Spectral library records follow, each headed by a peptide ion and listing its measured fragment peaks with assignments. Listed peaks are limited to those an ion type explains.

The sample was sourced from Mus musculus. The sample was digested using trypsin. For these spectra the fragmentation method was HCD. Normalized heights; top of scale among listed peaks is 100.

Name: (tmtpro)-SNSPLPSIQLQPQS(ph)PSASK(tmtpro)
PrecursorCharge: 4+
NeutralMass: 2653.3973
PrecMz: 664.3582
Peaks
{157.098, 9.3} (int SP-CO)
{167.082, 14.8} (int SP-H2O)
{185.093, 18.5} (int SP)
{226.119, 13.9} (int QP)
{242.151, 15.6} (int IQ)
{280.166, 12.2} (int SPL-H2O)
{298.177, 8.7} (int SPL)
{305.215, 9.9} (cleaved tag)
{329.183, 6.2} (int SIQ)
{370.209, 8.0} (int QLQ)
{392.248, 10.9} (b1)
{393.118, 10.6} (int PQS(ph))
{397.242, 7.6} (y5^2)
{426.236, 29.3} (int PSIQ)
{431.752, 25.8} (y6-H3PO4^2)
{451.321, 32.6} (y1)
{506.291, 27.1} (b2)
{538.353, 53.2} (y2)
{539.320, 13.5} (int PSIQL)
{544.308, 11.6} (y8-H3PO4^2)
{565.328, 15.0} (a3)
{575.312, 60.5} (b3-H2O)
{593.323, 100.0} (b3)
{609.391, 31.3} (y3)
{667.379, 13.3} (int PSIQLQ)
{678.413, 4.2} (y4-H2O)
{690.376, 5.9} (b4)
{696.423, 18.9} (y4)
{775.465, 31.0} (y5-H2O)
{793.476, 36.6} (y5)
{803.460, 87.3} (b5)
{862.497, 20.8} (y6-H3PO4)
{969.534, 6.8} (b7-H2O)
{987.546, 5.6} (b7)
{1087.609, 24.0} (y8-H3PO4)
{1185.586, 4.1} (y8)
//
Probability: 99%